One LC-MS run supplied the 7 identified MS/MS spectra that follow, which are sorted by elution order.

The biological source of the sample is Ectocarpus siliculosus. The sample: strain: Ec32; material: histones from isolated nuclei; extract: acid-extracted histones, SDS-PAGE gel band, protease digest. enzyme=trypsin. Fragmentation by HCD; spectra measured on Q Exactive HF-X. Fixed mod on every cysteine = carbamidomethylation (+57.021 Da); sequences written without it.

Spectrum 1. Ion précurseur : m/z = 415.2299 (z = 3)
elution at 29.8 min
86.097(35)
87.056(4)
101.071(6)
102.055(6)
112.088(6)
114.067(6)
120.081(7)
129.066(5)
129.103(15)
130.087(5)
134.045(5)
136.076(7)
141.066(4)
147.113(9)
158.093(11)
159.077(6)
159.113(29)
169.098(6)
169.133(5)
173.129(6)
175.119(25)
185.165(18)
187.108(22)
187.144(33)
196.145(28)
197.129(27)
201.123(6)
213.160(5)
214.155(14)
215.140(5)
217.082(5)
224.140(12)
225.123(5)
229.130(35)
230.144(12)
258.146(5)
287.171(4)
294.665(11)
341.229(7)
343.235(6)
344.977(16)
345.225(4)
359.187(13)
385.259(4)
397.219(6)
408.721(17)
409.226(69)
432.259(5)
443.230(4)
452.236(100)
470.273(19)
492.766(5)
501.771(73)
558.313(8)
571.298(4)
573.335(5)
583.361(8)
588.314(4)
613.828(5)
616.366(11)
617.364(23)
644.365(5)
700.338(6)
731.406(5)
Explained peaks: 86.097 is imm. L/I, 101.071 is a1, 102.055 is imm. E, 112.088 is imm. R-NH3, 129.066 is int AG, 158.093 is y1-NH3, 159.113 is int VS-CO, 169.098 is int VS-H2O, 175.119 is y1, 185.165 is int LV-CO, 187.108 is int VS, 213.160 is int LV, 214.155 is a2, 224.140 is b2-H2O, 225.123 is b2-NH3, 230.144 is y4(2+), 294.665 is y5(2+), 359.187 is y6(2+), 408.721 is y7(2+), 409.226 is parent-H2O(3+), 443.230 is y8-H2O(2+), 452.236 is y8(2+), 492.766 is y9-H2O(2+), 501.771 is y9(2+), 558.313 is y10(2+), 571.298 is y5-NH3, 700.338 is y6-NH3
Suggested sequence: QLVSVEEAGRR (high)
Modified residues: none
Elemental formula: C51H90N18O18
Intensity explained: 59%
Cleavages seen: 8 of 10
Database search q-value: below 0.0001
Source protein: protochlorophyllide reductase (POR, D8LBZ8)
Position in protein: 326-336
Precursor neutral mass: 1242.668 Da

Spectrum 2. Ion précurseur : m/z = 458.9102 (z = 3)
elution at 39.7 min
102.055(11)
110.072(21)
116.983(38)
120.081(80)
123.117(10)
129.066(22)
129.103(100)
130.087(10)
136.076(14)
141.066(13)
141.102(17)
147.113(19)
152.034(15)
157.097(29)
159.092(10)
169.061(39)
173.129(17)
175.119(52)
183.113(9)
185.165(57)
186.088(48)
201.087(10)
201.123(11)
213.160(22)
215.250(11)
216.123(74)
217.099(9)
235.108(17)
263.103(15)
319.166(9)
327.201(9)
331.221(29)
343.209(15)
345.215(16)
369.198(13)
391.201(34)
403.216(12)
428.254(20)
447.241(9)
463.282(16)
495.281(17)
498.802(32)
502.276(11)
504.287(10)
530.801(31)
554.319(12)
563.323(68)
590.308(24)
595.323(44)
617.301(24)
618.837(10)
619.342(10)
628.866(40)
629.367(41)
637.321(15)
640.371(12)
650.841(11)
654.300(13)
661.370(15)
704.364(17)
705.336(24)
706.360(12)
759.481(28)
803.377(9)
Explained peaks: 102.055 is imm. E, 169.061 is b2-NH3, 175.119 is y1, 186.088 is b2, 331.221 is y2, 463.282 is y8-CH4SO(2+), 495.281 is y8(2+), 498.802 is y9-CH4SO(2+), 530.801 is y9(2+), 563.323 is y10-CH4SO(2+), 595.323 is y10(2+), 650.841 is y11-NH3(2+)
Suggested sequence: GQEAAIM[Oxidation]LVDRR (high)
Modified residues: oxidation on M7
Elemental formula: C56H99N19O19S
Intensity explained: 26%
Cleavages seen: 5 of 11
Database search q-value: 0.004
Source protein: NECAP PHear domain-containing protein (Esi_0037_0016, D8LLJ9)
Position in protein: 54-65
Precursor neutral mass: 1373.709 Da

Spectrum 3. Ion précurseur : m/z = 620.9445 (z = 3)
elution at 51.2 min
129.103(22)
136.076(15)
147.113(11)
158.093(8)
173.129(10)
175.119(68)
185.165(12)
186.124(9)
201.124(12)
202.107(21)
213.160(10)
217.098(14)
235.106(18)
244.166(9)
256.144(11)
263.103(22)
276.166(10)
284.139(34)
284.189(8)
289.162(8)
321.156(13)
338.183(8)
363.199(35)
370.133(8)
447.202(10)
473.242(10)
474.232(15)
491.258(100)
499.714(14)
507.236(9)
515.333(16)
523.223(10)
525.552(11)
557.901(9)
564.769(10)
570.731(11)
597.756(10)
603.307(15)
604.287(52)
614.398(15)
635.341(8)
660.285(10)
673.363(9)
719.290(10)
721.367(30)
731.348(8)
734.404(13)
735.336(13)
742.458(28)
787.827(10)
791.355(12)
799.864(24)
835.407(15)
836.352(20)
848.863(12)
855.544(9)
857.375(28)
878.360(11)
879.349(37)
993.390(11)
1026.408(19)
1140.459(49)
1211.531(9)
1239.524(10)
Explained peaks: 158.093 is y1-NH3, 175.119 is y1, 235.106 is a2, 263.103 is b2, 276.166 is y2, 363.199 is y3, 473.242 is y4-H2O, 474.232 is y4-NH3, 491.258 is y4, 570.731 is b9(2+), 597.756 is y10-H2O(2+), 604.287 is y5-H2O, 721.367 is y6, 735.336 is y12(2+), 791.355 is y13-NH3(2+), 799.864 is y13(2+), 835.407 is y7, 848.863 is y14-NH3(2+), 857.375 is y14(2+), 879.349 is b7, 1026.408 is b8, 1140.459 is b9, 1211.531 is a10, 1239.524 is b10
Suggested sequence: FDETRDDFNVMQSTR (high)
Modified residues: none
Elemental formula: C77H117N23O29S
Intensity explained: 55%
Cleavages seen: 11 of 14
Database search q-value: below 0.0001
Source protein: L-type lectin-like domain-containing protein (Esi_0025_0050, D7FTE2)
Position in protein: 203-217
Precursor neutral mass: 1859.812 Da
Looks chimeric with: ASGGNIQVLINR, charge 2, m/z 621.35; its peaks: 289.162 is y2, 515.333 is y4, 614.398 is y5, 742.458 is y6, 855.544 is y7

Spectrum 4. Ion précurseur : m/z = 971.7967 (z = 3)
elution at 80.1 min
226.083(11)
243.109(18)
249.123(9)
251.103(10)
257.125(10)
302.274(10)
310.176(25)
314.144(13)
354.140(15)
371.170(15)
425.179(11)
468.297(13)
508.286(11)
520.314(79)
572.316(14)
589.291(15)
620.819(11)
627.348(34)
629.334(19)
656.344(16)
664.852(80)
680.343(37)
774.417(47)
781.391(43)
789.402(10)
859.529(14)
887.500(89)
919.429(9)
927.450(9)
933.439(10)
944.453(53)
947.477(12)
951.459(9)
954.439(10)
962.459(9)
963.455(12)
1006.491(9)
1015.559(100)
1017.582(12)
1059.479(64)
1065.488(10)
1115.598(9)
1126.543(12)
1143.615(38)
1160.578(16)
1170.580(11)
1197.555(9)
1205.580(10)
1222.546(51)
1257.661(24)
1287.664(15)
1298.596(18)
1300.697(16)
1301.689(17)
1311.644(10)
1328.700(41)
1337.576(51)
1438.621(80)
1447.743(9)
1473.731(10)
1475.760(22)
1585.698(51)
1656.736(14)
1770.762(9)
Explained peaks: 243.109 is int QN, 249.123 is int FT, 257.125 is int QQ, 310.176 is y2, 314.144 is int QNA, 371.170 is int QQN, 508.286 is b8(2+), 520.314 is y4, 572.316 is b9(2+), 620.819 is b10-NH3(2+), 627.348 is b5, 629.334 is b10(2+), 656.344 is b11-NH3(2+), 664.852 is b11(2+), 680.343 is y5, 774.417 is b6, 781.391 is y6, 887.500 is b7, 944.453 is y7, 1015.559 is b8, 1059.479 is y8, 1143.615 is b9, 1197.555 is b19(2+), 1222.546 is y9, 1257.661 is b10, 1300.697 is a11, 1328.700 is b11, 1337.576 is y10, 1438.621 is y11, 1475.760 is b12, 1585.698 is y12, 1656.736 is y13, 1770.762 is y14
Suggested sequence: LIREDFLQQNAFTDYDYTCPLYK (high)
Modified residues: only the fixed ones
Elemental formula: C133H193N31O41S
Intensity explained: 77%
Cleavages seen: 16 of 22
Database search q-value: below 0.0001
Source protein: H(+)-transporting two-sector ATPase (Esi_0165_0035, D8LGA9)
Position in protein: 518-540
Precursor neutral mass: 2912.368 Da

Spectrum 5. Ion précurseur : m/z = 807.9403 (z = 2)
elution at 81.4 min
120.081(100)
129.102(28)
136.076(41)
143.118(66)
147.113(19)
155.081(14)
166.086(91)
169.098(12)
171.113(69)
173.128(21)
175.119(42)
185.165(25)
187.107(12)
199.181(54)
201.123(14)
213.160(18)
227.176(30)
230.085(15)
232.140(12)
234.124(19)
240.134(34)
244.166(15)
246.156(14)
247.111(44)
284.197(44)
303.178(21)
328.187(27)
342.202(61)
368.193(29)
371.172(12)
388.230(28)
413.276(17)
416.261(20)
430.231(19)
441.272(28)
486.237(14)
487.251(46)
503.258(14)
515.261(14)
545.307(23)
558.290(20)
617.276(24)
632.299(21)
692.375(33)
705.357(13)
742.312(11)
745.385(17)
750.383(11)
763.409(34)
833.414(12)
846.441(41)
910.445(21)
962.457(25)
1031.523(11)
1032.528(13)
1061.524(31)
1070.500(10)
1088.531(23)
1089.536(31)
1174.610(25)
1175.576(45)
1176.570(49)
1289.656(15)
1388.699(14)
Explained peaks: 120.081 is imm. F, 129.102 is y1-H2O, 147.113 is y1, 199.181 is a2, 227.176 is b2, 328.187 is int IDV, 342.202 is b3, 413.276 is a4, 430.231 is y4, 441.272 is b4, 487.251 is y5, 558.290 is y6, 705.357 is y7, 833.414 is y8, 962.457 is y9, 1061.524 is y10, 1174.610 is y11, 1388.699 is y13
Suggested sequence: IIDVLVEQFAGPADK (high)
Modified residues: none
Elemental formula: C74H119N17O23
Intensity explained: 32%
Cleavages seen: 11 of 14
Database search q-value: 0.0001
Source protein: Uricase (Esi_0384_0022, D8LM50)
Position in protein: 213-227
Precursor neutral mass: 1613.866 Da
Looks chimeric with: VM[Oxidation]PAAMPGVNFLSGGQTLEDAAAR, charge 3, m/z 807.07; its peaks: 175.119 is y1, 246.156 is y2, 247.111 is b2, 388.230 is y4, 486.237 is b5, 503.258 is y5, 617.276 is b6, 632.299 is y6, 745.385 is y7, 1088.531 is y11

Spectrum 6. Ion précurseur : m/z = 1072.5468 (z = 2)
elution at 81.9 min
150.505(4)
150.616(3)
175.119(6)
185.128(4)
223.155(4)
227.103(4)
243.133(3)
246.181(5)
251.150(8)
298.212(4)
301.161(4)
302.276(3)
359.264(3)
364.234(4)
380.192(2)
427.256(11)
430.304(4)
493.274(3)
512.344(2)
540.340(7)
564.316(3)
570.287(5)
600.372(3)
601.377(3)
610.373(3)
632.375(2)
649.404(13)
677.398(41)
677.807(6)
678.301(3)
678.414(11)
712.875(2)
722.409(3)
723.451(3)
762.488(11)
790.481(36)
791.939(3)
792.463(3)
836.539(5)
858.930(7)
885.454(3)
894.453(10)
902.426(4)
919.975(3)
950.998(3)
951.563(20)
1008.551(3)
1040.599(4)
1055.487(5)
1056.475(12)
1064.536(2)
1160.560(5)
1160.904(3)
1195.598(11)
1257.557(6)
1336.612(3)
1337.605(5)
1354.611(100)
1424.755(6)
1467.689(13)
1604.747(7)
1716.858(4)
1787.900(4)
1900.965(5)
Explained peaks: 175.119 is y1, 185.128 is b2, 223.155 is int LH-CO, 227.103 is int PE, 243.133 is int LE, 251.150 is int LH, 298.212 is b3, 364.234 is int LHL, 380.192 is int ELH, 427.256 is b4, 493.274 is int LELH, 512.344 is a5, 540.340 is b5, 649.404 is a6, 677.398 is b6, 677.807 is y11(2+), 762.488 is a7, 790.481 is b7, 902.426 is y7, 1257.557 is y10, 1354.611 is y11, 1467.689 is y12, 1604.747 is y13
Suggested sequence: ALLELHLPPEEMYQSFAR (high)
Modified residues: none
Elemental formula: C98H150N24O28S
Intensity explained: 60%
Cleavages seen: 9 of 17
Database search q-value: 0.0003
Source protein: EF2, translation elongation factor 2 (EF2, D7FZQ6)
Position in protein: 203-220
Precursor neutral mass: 2143.079 Da

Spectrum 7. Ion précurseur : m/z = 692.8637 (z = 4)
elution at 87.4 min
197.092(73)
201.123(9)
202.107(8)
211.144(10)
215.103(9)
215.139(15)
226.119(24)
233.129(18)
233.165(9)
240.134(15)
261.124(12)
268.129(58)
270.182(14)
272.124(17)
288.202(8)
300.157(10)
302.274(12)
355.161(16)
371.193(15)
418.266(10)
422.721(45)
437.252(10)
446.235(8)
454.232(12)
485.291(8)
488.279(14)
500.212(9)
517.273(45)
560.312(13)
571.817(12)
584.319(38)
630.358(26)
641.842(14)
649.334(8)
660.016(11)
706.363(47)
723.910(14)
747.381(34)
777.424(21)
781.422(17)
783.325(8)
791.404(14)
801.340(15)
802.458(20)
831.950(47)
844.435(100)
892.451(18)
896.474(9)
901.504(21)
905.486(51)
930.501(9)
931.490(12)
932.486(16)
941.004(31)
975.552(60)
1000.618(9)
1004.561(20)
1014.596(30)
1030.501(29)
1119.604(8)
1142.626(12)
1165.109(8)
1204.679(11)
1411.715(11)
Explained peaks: 215.139 is b2, 270.182 is int VGL, 300.157 is int ELG, 355.161 is int PQE, 422.721 is y6(2+), 437.252 is y3, 454.232 is int PQEV, 584.319 is y4, 747.381 is y5, 844.435 is y6, 1030.501 is y8, 1165.109 is y19(2+)
Suggested sequence: LTPQEVGLRPELYELGEPYFYVR (fairly high)
Modified residues: none
Elemental formula: C130H194N30O37
Intensity explained: 25%
Cleavages seen: 7 of 22
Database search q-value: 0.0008
Source protein: Uncharacterized protein (Esi_0035_0114, D7FYW2)
Position in protein: 189-211
Precursor neutral mass: 2767.426 Da